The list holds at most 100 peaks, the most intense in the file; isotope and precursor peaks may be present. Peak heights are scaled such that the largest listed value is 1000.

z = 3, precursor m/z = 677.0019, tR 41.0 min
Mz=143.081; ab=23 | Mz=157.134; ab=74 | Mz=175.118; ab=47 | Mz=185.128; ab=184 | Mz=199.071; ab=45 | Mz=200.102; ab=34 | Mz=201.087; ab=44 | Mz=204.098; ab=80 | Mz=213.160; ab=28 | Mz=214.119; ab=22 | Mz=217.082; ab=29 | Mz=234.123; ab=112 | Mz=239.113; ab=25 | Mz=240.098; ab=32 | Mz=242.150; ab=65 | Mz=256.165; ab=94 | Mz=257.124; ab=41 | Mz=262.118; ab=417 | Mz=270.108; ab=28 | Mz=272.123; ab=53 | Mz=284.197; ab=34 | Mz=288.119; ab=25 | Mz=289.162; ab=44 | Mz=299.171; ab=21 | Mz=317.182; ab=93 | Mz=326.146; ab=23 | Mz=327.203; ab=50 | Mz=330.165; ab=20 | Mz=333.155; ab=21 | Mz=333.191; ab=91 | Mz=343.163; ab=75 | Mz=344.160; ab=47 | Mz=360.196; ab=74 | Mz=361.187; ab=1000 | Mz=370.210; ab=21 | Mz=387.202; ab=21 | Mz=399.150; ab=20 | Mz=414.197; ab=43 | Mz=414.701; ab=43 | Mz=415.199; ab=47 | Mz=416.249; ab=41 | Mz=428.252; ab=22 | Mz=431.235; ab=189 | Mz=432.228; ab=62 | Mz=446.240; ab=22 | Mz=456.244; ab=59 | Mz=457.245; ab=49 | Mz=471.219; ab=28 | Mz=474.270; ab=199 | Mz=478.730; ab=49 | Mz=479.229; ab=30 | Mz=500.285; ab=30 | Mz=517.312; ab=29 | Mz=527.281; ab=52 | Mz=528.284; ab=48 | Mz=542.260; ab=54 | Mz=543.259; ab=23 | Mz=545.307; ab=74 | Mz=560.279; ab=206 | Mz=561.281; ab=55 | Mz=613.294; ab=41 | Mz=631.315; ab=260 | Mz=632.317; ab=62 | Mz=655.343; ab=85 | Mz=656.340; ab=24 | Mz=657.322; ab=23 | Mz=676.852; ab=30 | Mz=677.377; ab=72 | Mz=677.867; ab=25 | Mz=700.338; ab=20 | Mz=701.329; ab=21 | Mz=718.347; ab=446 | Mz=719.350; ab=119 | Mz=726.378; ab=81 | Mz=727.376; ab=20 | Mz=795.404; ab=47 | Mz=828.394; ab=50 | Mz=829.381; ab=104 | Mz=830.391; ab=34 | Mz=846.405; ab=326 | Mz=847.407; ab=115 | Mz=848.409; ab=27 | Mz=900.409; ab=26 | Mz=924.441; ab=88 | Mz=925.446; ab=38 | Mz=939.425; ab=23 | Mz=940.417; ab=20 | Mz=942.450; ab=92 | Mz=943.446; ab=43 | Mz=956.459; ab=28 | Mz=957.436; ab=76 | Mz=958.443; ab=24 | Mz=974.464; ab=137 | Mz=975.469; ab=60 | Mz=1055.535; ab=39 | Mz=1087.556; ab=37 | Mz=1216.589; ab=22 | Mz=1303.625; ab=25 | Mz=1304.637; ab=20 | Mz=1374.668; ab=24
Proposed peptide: IAAAEAQASELQQSAEAANR (almost certain)
Matched intensity: 58% | From protein: Phage tail protein (Pden_1996, A1B3J4) | Position in protein: 346-365 | Organism: Paracoccus denitrificans | Residues whose order the peaks leave open: I1-A2
Fragment annotation: 175.118 is y1; 289.162 is y2; 360.196 is y3; 431.235 is y4; 560.279 is y5; 631.315 is y6; 718.347 is y7; 846.405 is y8; 974.464 is y9; 1087.556 is y10; 1216.589 is y11; 1303.625 is y12; 1374.668 is y13; 185.128 is b2; 256.165 is b3; 327.203 is b4; 456.244 is b5; 527.281 is b6; 655.343 is b7; 726.378 is b8; 942.450 is b10; 1055.535 is b11; 700.338 is y7-H2O; 828.394 is y8-H2O; 829.381 is y8-NH3; 956.459 is y9-H2O; 957.436 is y9-NH3; 478.730 is y9-H2O++; 795.404 is b9-H2O; 924.441 is b10-H2O; 157.134 is a2; 428.252 is a5; 143.081 is int. AA; 199.071 is int. SE-H2O; 200.102 is int. AQ; 201.087 is int. AE; 214.119 is int. AAA; 217.082 is int. SE; 242.150 is int. LQ; 257.124 is int. QQ; 270.108 is int. ASE-H2O; 272.123 is int. AAE; 288.119 is int. ASE; 330.165 is int. SEL; 343.163 is int. AAAE; 370.210 is int. LQQ; 479.229 is y9-H2O++ 13C; 561.281 is y5 13C; 632.317 is y6 13C; 719.350 is y7 13C; 727.376 is b8 13C; 830.391 is y8-NH3 13C; 847.407 is y8 13C; 848.409 is y8 13C2; 925.446 is b10-H2O 13C; 943.446 is b10 13C; 958.443 is y9-NH3 13C; 975.469 is y9 13C; 1304.637 is y12 13C

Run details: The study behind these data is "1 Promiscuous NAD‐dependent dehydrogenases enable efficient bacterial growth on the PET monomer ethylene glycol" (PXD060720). Sample: Paracoccus denitrificans SD1. Conditions of this sample: material: cells. Protease: trypsin. Setup: Orbitrap Exploris 480, HCD.